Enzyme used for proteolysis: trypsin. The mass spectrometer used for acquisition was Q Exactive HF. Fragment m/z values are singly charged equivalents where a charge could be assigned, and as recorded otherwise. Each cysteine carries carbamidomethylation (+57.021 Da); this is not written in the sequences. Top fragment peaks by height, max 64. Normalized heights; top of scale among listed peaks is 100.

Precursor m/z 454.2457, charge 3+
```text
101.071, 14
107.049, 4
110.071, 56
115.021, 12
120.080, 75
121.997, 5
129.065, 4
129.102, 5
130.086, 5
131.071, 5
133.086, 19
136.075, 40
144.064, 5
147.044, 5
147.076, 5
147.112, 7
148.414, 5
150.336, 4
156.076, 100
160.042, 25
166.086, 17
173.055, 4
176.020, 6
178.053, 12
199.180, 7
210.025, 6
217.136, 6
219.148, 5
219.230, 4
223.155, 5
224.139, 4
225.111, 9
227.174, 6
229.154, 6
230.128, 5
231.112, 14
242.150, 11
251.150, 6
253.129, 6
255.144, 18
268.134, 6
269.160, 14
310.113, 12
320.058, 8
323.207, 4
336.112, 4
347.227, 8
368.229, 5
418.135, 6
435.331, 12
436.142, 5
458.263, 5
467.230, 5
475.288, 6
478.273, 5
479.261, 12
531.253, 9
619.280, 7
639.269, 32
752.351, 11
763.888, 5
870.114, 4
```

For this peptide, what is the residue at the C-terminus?
H, that is, histidine.

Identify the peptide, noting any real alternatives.
DTLHGDIIQLVH
Estimated confidence: 99%

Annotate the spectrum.
y_1 156.076
y_2 255.144
y_3 368.229
b_4 467.230
b_6 639.269
b_7 752.351
y_4-H2O 478.273
y_4-NH3 479.261
b_4-H2O²⁺ 225.111
internal-HGD 310.113
Imm-Q 101.071
Imm-H 110.071

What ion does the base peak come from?
You are looking at y_1 at m/z 156.076, which corresponds to the last residue (H), charge 1+.

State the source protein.
Unconventional myosin-VIIa (Myo7a, P97479), residues 571 to 582.

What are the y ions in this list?
y1, y2 and y3.